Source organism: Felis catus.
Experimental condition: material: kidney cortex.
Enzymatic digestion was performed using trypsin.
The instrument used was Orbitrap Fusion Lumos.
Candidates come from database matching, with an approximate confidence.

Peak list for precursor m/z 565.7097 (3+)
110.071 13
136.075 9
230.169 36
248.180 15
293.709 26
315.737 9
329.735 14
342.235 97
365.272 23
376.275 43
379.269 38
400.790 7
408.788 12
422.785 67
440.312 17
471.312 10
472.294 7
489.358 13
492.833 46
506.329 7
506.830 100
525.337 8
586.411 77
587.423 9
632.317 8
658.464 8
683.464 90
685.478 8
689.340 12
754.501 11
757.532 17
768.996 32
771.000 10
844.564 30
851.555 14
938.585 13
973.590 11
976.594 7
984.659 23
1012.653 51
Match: [TMT6plex]-K[TMT6plex]AVSPAPPIK[TMT6plex], 99%
PTMs: a TMT 6/10/11-plex tag on the N-terminus, a TMT 6/10/11-plex tag on K1 and a TMT 6/10/11-plex tag on K10; Precursor mass error: +0.6 ppm; Matched intensity: 75%; Bond coverage: 9 of 9; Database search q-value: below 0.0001; Measured neutral mass: 1694.107 Da
What each peak is:
mz,ion
230.169,cleaved tag
293.709,y3 2+
329.735,b2 2+
342.235,y4 2+
376.275,y1
379.269,b3 2+
422.785,b4 2+
471.312,b5 2+
489.358,y2
506.830,b6 2+
586.411,y3
587.423,b1
658.464,b2
683.464,y4
754.501,y5
757.532,b3
844.564,b4
851.555,y6
938.585,y7
984.659,a6
1012.653,b6